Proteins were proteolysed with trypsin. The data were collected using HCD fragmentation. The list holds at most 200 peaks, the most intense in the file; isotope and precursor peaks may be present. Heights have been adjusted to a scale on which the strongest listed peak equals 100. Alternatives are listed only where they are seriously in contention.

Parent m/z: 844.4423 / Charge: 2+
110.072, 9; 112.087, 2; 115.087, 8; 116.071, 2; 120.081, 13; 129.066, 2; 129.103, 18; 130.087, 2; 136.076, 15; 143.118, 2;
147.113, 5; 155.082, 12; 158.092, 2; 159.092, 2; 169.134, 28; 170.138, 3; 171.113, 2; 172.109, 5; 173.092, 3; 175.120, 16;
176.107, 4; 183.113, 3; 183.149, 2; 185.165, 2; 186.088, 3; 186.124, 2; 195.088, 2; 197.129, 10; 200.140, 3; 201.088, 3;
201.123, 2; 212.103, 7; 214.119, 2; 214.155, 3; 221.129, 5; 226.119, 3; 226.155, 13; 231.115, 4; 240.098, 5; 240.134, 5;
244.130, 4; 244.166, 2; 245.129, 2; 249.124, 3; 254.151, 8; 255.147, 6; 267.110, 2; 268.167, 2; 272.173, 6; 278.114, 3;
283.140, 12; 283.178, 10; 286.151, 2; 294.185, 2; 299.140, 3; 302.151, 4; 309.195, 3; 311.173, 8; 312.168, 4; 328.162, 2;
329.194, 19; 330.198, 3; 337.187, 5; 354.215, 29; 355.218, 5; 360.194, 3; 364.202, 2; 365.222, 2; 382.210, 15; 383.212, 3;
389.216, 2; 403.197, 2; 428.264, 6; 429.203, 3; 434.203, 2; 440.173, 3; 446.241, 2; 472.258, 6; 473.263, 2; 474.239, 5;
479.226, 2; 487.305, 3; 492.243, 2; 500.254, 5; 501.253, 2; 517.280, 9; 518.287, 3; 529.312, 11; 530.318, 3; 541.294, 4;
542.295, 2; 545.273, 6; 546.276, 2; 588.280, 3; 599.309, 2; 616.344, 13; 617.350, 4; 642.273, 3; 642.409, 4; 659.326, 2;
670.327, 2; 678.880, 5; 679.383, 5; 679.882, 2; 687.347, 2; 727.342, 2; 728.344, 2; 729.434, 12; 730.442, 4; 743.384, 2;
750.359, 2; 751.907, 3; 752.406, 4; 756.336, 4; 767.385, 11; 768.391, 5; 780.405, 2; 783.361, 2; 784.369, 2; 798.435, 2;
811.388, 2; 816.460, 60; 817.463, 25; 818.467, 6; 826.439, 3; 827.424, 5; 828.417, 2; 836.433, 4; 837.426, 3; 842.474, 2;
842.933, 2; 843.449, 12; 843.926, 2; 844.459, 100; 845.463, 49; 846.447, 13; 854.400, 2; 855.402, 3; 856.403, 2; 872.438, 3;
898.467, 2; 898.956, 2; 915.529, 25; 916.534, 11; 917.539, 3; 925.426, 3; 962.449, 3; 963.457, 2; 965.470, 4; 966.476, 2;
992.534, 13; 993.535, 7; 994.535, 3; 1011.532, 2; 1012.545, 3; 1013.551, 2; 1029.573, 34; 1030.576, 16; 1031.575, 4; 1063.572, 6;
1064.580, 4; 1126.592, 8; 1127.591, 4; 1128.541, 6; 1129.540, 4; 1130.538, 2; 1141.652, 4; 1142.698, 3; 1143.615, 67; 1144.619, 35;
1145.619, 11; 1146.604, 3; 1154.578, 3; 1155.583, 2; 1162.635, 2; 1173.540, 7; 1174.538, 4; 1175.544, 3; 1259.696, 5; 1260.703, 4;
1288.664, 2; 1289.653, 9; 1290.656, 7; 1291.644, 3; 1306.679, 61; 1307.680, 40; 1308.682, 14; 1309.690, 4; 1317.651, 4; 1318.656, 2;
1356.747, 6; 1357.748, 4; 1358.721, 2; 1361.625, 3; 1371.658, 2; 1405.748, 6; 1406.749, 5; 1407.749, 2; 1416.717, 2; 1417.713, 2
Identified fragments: y1 +R at 175.120, y2 +P at 272.173, y3 +G at 329.194, y4 +V at 428.264, y5 +T at 529.312, y7 +SL at 729.434, y8 +S at 816.460, y9 +V at 915.529, y10 +N at 1029.573, y11 +N at 1143.615, y12 +Y at 1306.679, y13 +V at 1405.748, y14++ +P at 751.907, b2 +AG at 129.066, b3 +G at 186.088, b4 +P at 283.140, b5 +V at 382.210, b6 +Y at 545.273, b15 at 1416.717, y2-NH3 at 255.147, y3-NH3 at 312.168, y10-NH3 at 1012.545, y11-NH3 at 1126.592, y12-H2O at 1288.664, y12-NH3 at 1289.653, b5-H2O at 364.202, b8-NH3 at 756.336, b9-NH3 at 855.402, a3 at 158.092, a5 at 354.215, a6 at 517.280, int GP at 155.082, int PV-CO at 169.134, int SL-H2O at 183.113, int NV-CO at 186.124, int PV at 197.129, int SL at 201.123, int GGP at 212.103, int NV at 214.119, int GPV at 254.151, int YN at 278.114, int GGPV at 311.173, int NNV at 328.162, int PVY at 360.194, int PVYN at 474.239, int PVYNN at 588.280, int PVYNNV at 687.347, immonium R-NH3 at 112.087, immonium Y at 136.076, int PV-CO 13C at 170.138, y3 13C at 330.198, a5 13C at 355.218, b5 13C at 383.212, a6 13C at 518.287, y5 13C at 530.318, b6 13C at 546.276, y7 13C at 730.442, y14++ 13C at 752.406, y8 13C at 817.463, y8 13C2 at 818.467, b9-NH3 13C at 856.403, y9 13C at 916.534, y9 13C2 at 917.539, y10-NH3 13C at 1013.551, y10 13C at 1030.576, y10 13C2 at 1031.575, y11-NH3 13C at 1127.591, y11 13C at 1144.619, y11 13C2 at 1145.619, y12-NH3 13C at 1290.656, y12 13C at 1307.680, y12 13C2 at 1308.682, y12 13C3 at 1309.690, y13 13C at 1406.749, y13 13C2 at 1407.749, b15 13C at 1417.713
Ranked matches:
  AGGPVYNNVSSLTVGPR [98%]
Mods: none
Molecular formula: C73H118N22O24
Precursor error: +0.7 ppm
Cleavages seen: 14 of 16
Observed mass: 1686.870 Da
Cleavage: one end was not made by the enzyme
Stretches of unproven order: A1-G2, S11-L12